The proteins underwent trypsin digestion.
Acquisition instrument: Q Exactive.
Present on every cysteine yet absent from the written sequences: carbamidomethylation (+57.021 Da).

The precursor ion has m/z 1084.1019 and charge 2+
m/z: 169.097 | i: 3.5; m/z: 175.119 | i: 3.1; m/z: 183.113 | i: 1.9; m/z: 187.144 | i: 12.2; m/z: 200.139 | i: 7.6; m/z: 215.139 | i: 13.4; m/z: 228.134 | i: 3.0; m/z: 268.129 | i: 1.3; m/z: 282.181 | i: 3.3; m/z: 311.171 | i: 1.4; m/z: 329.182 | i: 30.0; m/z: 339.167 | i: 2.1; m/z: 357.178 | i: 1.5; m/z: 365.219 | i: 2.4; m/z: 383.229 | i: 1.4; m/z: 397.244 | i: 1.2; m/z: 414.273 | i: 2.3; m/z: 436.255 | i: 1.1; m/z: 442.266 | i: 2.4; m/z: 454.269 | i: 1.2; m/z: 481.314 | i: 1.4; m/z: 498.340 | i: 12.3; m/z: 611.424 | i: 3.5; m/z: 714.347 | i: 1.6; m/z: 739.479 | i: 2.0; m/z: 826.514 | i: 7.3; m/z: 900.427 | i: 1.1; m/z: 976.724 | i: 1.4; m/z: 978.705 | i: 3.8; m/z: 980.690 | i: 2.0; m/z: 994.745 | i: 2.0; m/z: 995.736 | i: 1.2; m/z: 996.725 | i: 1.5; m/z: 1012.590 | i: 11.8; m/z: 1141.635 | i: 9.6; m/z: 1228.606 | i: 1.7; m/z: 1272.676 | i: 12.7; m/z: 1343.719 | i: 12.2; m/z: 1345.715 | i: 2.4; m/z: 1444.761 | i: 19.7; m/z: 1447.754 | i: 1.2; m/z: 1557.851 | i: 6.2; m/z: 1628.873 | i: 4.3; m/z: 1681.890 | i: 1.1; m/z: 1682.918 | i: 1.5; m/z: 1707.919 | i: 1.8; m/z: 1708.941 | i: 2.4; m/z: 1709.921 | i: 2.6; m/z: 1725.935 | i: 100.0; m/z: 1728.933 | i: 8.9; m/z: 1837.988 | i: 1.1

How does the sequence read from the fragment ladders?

In neutral form, the 2+ precursor at m/z 1084.1019 has a mass of 2166.189 Da.

y series, reading in from the C-terminus, initial value water plus a proton (19.018):
y1 175.119: +156.101 = R
y? 498.340: +323.221 = a stretch that the mass alone does not identify
y? 611.424: +113.084 = L/I
y? 739.479: +128.055 = Q
y? 826.514: +87.035 = S
y? 1012.590: +186.076 = W
y? 1141.635: +129.045 = E
y? 1272.676: +131.041 = M
y? 1343.719: +71.043 = A
y? 1444.761: +101.042 = T
y? 1557.851: +113.090 = L/I
y? 1628.873: +71.022 = A
y? 1725.935: +97.062 = P
How far from the last y ion to MH+? 441.26 = a stretch that the mass alone does not identify

b series, N-terminal residue first, counted from a proton (1.007):
b2 215.139: +214.132 = a gap consistent with L/I + T
b3 329.182: +114.043 = N
b4 442.266: +113.084 = L/I

Partial sequence: (214.132 Da)NLPALTAMEWSQL(323.221 Da)R. Each L may be isoleucine.

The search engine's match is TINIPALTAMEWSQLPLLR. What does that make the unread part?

214.132 = TI (calculated 214.132)
323.221 = PLL (calculated 323.221)
Its calculated mass is 2166.187 Da, and the precursor gives 2166.189.

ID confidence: almost certain, 99%
Ion assignments: 175.119 is y1, 498.340 is y4, 611.424 is y5, 739.479 is y6, 826.514 is y7, 1012.590 is y8, 1141.635 is y9, 1272.676 is y10, 1343.719 is y11, 1444.761 is y12, 1557.851 is y13, 1628.873 is y14, 1725.935 is y15, 215.139 is b2, 329.182 is b3, 442.266 is b4, 481.314 is y4-NH3, 1707.919 is y15-H2O, 311.171 is b3-H2O, 187.144 is a2, 414.273 is a4, 169.097 is internal PA, 200.139 is internal IN-CO, 228.134 is internal IN, 282.181 is internal IPA, 383.229 is internal PALT, 454.269 is internal PALTA